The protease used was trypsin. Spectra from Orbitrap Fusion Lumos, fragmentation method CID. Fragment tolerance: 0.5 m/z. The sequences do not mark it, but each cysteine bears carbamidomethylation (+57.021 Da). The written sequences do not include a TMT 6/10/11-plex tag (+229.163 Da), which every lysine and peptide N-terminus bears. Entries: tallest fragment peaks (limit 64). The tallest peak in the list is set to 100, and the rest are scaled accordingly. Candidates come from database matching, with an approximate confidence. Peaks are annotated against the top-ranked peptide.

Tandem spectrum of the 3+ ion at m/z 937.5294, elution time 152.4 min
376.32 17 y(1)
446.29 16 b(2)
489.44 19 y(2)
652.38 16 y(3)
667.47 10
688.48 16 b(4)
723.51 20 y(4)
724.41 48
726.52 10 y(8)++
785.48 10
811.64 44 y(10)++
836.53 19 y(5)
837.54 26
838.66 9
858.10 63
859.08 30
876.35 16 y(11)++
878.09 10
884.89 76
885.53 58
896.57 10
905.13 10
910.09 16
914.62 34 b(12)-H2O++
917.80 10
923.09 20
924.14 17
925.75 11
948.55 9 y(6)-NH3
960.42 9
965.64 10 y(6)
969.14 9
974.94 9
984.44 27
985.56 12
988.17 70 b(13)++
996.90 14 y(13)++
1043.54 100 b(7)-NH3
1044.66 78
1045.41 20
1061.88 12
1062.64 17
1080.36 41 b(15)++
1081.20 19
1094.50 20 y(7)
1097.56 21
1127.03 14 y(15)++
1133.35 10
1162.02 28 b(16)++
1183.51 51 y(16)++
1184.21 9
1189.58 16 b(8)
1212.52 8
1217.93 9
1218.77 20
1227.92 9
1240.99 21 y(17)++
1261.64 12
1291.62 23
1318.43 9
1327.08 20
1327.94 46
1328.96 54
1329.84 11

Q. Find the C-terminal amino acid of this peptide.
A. Lysine [K].

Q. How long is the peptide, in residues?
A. Residues: 18.

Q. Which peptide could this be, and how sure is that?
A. TDLEMQIEGLKEELAYLK
Estimated confidence: secure

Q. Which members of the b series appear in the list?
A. b2, b4, b8, b13, b15 and b16.

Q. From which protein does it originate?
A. Keratin, type I cytoskeletal 19 (KRT19, P08727), residues 198 to 215.

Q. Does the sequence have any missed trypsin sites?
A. 1, C-terminal to K11.

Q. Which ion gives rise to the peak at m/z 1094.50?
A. The m/z 1094.50 peak is y(7), meaning the last 7 residues (EELAYLK), charge 1+.